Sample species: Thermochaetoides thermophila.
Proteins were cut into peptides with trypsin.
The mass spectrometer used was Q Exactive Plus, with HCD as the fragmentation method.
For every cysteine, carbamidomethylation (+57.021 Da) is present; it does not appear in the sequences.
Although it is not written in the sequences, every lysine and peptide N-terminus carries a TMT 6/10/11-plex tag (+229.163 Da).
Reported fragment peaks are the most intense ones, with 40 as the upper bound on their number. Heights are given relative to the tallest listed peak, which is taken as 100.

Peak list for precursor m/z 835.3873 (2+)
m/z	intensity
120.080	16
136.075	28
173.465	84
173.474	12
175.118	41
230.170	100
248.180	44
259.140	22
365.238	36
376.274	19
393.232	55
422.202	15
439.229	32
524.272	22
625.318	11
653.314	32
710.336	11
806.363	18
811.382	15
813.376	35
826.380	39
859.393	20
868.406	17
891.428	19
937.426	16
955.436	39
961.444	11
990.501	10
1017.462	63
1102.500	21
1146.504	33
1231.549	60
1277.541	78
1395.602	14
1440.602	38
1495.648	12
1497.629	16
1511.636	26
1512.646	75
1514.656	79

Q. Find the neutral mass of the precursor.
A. 1668.760 Da = 2 × (m/z − 1.00728).

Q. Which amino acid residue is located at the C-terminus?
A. That is arginine (R).

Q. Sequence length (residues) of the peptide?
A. It has 12 residues.

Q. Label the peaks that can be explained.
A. {"175.118": "y(1)", "439.229": "y(3)", "859.393": "y(7)", "1017.462": "y(9)", "1146.504": "y(10)", "1277.541": "y(11)", "393.232": "b(1)", "524.272": "b(2)", "653.314": "b(3)", "710.336": "b(4)", "811.382": "b(5)", "868.406": "b(6)", "955.436": "b(7)", "1102.500": "b(8)", "1231.549": "b(9)", "1495.648": "b(11)", "259.140": "y(2)-NH3", "422.202": "y(3)-NH3", "937.426": "b(7)-H2O", "365.238": "a(1)", "625.318": "a(3)", "826.380": "p-H2O++", "120.080": "imm(F)", "136.075": "imm(Y)", "230.170": "cleaved tag"}

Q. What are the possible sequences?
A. YMEGTGSFEYTR
Confidence: 0.99

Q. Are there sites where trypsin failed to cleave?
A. Count: 0.